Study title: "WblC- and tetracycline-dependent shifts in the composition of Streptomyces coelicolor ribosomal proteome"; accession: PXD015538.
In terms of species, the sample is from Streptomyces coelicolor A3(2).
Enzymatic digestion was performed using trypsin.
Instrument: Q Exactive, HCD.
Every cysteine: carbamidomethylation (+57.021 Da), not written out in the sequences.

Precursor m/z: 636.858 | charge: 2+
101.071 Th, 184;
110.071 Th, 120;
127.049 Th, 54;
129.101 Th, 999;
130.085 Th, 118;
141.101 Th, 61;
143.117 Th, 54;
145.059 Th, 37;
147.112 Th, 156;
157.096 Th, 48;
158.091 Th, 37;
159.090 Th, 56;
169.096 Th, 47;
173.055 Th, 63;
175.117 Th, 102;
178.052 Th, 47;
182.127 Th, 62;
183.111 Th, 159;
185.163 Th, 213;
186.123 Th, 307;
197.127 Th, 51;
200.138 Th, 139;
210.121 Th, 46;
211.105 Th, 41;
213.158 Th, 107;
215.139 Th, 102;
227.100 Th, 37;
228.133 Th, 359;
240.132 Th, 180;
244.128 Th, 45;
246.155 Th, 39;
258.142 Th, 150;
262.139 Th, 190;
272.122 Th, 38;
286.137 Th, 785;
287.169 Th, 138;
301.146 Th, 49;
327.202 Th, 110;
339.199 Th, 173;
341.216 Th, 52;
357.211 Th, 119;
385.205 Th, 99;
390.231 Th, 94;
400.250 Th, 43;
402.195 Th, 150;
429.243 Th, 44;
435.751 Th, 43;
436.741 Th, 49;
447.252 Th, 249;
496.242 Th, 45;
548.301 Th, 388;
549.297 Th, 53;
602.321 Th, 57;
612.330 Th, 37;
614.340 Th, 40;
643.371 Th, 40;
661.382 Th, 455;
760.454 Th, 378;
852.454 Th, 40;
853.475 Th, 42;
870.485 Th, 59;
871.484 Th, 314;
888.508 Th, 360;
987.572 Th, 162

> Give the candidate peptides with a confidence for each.
GDLVQVITGKDK, 99%

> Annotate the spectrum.
Q immonium 101.071, y1-H2O 129.101, y1-NH3 130.085, a2 145.059, y1 147.112, b2 173.055, LV-CO internal 185.163, GK internal 186.123, IT-H2O internal 197.127, VQ-CO internal 200.138, LV internal 213.158, IT internal 215.139, VQ internal 228.133, y2-H2O 244.128, a3 258.142, y2 262.139, b3 286.137, TGK internal 287.169, GKD internal 301.146, VQV internal 327.202, LVQ internal 341.216, a4 357.211, b4 385.205, y3 390.231, ITGK internal 400.250, TGKD internal 402.195, y4-H2O 429.243, y8-H2O^2 435.751, y4 447.252, y5 548.301, b6 612.330, y6-H2O 643.371, y6 661.382, y7 760.454, y8-NH3 871.484, y8 888.508, y9 987.572

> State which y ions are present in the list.
y1, y2, y3, y4, y5, y6, y7, y8 and y9.

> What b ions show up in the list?
b2, b3, b4 and b6.